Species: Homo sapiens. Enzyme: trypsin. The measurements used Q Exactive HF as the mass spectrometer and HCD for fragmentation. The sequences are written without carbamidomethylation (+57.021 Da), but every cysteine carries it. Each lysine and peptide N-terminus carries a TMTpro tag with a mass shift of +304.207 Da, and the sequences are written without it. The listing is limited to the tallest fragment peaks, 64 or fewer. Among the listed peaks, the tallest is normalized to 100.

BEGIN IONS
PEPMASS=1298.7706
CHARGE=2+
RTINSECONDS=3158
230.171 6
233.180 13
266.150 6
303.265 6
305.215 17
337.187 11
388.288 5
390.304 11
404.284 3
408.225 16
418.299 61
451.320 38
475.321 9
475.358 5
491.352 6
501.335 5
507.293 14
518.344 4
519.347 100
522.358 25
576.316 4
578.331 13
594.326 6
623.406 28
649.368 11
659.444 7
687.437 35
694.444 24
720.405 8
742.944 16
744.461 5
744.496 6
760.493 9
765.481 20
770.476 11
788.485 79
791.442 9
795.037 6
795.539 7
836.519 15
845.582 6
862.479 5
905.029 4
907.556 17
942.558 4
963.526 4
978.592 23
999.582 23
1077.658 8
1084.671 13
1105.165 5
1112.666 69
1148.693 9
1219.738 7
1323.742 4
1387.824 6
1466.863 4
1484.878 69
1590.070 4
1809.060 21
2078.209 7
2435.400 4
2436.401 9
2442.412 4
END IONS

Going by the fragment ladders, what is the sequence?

The 2+ precursor at m/z 1298.7706 corresponds to a neutral mass of 2595.527 Da.

y ions, from the C-terminus, starting at water plus a proton (19.018):
y1 451.320: +432.302 = K(+304.21)
y2 522.358: +71.038 = A
y3 623.406: +101.048 = T
y4 694.444: +71.038 = A
y5 765.481: +71.037 = A
y6 836.519: +71.038 = A
y7 907.556: +71.037 = A
y8 978.592: +71.036 = A
y9 1077.658: +99.066 = V
y10 1148.693: +71.035 = A
y11 1219.738: +71.045 = A
y13 1387.824: +168.086 = a mass that would fit A + P
y14 1484.878: +97.054 = P
y(n) 1809.060: +324.182 = residues left unassigned
y(n) 2078.209: +269.149 = residues left unassigned
Last y ion to MH+: 518.32 = a mass that would fit L/I + T, after taking off the terminal +304.21

The b series is read from the N-terminus and starts from a proton (1.007):
b1 418.299: +417.292 = L/I with the terminal +304.21
b2 519.347: +101.048 = T
b4 687.437: +168.090 = a mass that would fit A + P
b5 788.485: +101.048 = T
b7 942.558: +154.073 = a mass that would fit G + P
b8 999.582: +57.024 = G
b9 1112.666: +113.084 = L/I

Sequence with mass gaps: LT<gap 168.090>T<gap 154.073>GLP<gap 168.086>AAVAAAAATAK. I and L are not distinguished.

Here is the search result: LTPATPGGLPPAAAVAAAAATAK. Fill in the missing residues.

PA weighs 168.090, for the gap of 168.090.
PG weighs 154.074, for the gap of 154.073.
PA weighs 168.090, for the gap of 168.086.
The peptide's calculated mass is 2595.525 Da.

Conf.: 99%
Peak labels: 451.32 -> y1, 522.36 -> y2, 623.41 -> y3, 694.44 -> y4, 765.48 -> y5, 836.52 -> y6, 907.56 -> y7, 978.59 -> y8, 1077.66 -> y9, 1148.69 -> y10, 1219.74 -> y11, 1387.82 -> y13, 1484.88 -> y14, 742.94 -> y14^2, 1809.06 -> y18, 905.03 -> y18^2, 2078.21 -> y21, 418.30 -> b1, 519.35 -> b2, 687.44 -> b4, 788.49 -> b5, 942.56 -> b7, 999.58 -> b8, 1112.67 -> b9, 1466.86 -> y14-18, 501.34 -> b2-18, 770.48 -> b5-18, 390.30 -> a1, 491.35 -> a2, 659.44 -> a4, 760.49 -> a5, 1084.67 -> a9, 266.15 -> int. PPA, 337.19 -> int. PPAA, 408.23 -> int. PPAAA, 507.29 -> int. PPAAAV, 305.22 -> whole tag